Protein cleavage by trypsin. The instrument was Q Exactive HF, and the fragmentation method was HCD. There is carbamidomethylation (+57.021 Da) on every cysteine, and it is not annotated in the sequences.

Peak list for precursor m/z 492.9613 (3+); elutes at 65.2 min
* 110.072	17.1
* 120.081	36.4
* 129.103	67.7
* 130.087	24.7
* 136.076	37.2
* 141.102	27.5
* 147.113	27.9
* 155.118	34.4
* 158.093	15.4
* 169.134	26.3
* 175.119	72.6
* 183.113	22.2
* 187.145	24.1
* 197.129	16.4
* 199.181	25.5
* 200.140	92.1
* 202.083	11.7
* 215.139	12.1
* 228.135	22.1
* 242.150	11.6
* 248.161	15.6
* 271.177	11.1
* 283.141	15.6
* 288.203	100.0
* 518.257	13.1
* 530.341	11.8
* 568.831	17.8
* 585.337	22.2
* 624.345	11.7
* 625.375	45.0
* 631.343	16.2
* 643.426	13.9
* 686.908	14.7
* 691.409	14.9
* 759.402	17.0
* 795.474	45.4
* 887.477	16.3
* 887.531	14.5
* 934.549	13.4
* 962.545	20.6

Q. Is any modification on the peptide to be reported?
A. Modifications to report: none.

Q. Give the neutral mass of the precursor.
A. 1475.862 Da, calculated as (m/z − 1.00728) × 3.

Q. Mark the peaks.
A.
175.12	y(1)+
288.20	y(2)+
585.34	y(5)+
795.47	y(7)+
568.83	y(10)++
625.38	y(11)++
228.14	b(2)+
158.09	y(1)-NH3+
271.18	y(2)-NH3+
934.55	y(8)-NH3+
200.14	a(2)+
242.15	internal IQ

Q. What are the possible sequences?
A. {"NIIQGRPLPAELR": 0.99}

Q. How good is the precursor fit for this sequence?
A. With a calculated m/z of 492.9597, the error comes to +3.3 ppm.

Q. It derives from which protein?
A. TBC1 domain family member 23 (Tbc1d23, Q8K0F1), residues 38 to 50.